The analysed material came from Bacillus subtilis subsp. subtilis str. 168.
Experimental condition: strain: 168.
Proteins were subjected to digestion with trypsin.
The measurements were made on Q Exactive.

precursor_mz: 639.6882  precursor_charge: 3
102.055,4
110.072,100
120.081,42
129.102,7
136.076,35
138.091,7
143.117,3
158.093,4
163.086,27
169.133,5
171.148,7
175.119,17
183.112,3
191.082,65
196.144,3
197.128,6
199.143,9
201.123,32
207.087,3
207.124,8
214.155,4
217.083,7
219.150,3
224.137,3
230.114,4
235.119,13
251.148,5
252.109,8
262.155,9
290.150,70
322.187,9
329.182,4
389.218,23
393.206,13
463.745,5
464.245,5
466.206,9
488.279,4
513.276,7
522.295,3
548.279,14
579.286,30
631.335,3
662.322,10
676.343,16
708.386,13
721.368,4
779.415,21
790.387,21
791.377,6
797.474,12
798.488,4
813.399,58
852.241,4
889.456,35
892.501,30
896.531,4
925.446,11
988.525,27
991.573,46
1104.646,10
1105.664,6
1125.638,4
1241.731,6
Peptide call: HNVDIPHIVLAWYLAR
Match probability: 0.99
Matched intensity: 52% | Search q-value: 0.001 | Protein match: Aldo-keto reductase IolS (iolS, P46336) | Protein positions: 255-270 | Taxon: Bacillus subtilis | Measured neutral mass: 1916.043 Da
Ion assignments: 110.072 -> immonium H, 290.150 -> b5++, 813.399 -> b7, 991.573 -> y8, 136.076 -> immonium Y, 892.501 -> y7, 579.286 -> b5, 779.415 -> y6, 175.119 -> y1, 676.343 -> b6, 235.119 -> internal PH, 708.386 -> y5, 1104.646 -> y9, 466.206 -> b4, 207.124 -> internal PH-CO, 252.109 -> b2, 513.276 -> b9++, 1241.731 -> y10, 251.148 -> internal HI, 464.245 -> b8++ isotope, 463.745 -> b8++, 158.093 -> y1-NH3, 522.295 -> y4